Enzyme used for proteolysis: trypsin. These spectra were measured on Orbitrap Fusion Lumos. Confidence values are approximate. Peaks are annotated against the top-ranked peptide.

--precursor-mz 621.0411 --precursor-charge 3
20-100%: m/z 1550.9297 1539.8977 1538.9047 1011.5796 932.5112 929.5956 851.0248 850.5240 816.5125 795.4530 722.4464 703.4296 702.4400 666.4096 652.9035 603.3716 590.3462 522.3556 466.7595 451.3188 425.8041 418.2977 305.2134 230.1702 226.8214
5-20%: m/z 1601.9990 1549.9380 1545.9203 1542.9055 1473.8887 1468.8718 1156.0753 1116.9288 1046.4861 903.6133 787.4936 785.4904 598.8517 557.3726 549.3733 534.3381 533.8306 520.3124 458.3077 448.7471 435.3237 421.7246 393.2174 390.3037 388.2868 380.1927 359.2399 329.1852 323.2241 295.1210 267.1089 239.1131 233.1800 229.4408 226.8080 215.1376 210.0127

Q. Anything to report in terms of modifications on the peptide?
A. Yes, this peptide has a TMTpro tag on the N-terminus and a TMTpro tag on K12.

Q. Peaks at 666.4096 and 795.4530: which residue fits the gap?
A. A residue mass of 129.0426, that of glutamate (E), matches the observed gap of 129.0434.

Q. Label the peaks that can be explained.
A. 305.2134 (cleaved tag), 380.1927 (internal IHE), 390.3037 (a1), 418.2977 (b1), 451.3188 (y1), 466.7595 (y6 2+), 522.3556 (y2), 533.8306 (b7 2+), 590.3462 (b3), 666.4096 (y4), 703.4296 (b4), 795.4530 (y5), 816.5125 (b5), 929.5956 (b6), 932.5112 (y6)

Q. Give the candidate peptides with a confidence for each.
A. (tmtpro)-LGDLLIHEGSAK(tmtpro)
Est. probability: 0.99

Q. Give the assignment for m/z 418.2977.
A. The identity of the m/z 418.2977 peak is b1: the first residue (L), charge 1+.

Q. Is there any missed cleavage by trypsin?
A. No missed sites.

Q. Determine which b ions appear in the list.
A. b1, b3, b4, b5, b6 and b7.